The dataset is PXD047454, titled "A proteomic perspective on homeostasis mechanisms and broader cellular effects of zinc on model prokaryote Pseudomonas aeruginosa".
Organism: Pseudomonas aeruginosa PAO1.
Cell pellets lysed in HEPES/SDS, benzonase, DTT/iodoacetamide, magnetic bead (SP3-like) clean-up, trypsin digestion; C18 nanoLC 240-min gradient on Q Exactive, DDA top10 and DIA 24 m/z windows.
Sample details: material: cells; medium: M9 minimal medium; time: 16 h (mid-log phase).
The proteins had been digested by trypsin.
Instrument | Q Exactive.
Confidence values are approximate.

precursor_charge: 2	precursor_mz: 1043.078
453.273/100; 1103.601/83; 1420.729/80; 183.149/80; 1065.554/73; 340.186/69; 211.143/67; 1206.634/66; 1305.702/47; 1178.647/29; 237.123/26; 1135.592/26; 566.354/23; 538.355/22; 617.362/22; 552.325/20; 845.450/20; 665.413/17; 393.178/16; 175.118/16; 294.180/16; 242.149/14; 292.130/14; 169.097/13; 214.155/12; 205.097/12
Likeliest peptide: IPLELVDVADQLKEVEFK
P(correct): 90%
Modifications: none; Matched intensity: 63%; Bonds covered: 8 of 17; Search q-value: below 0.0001; Species: Pseudomonas aeruginosa; Measured neutral mass: 2084.141 Da; Order not shown by the fragments: I1-P2, L3-E4, D10-E16, F17-K18
Fragment assignments:
- a2, 183.149
- b2, 211.143
- internal-QL-CO, 214.155
- internal-QL, 242.149
- y2, 294.180
- internal-PLE, 340.186
- b4, 453.273
- a5, 538.355
- b5, 566.354
- y9, 1135.592
- y10, 1206.634
- y11, 1305.702
- y12, 1420.729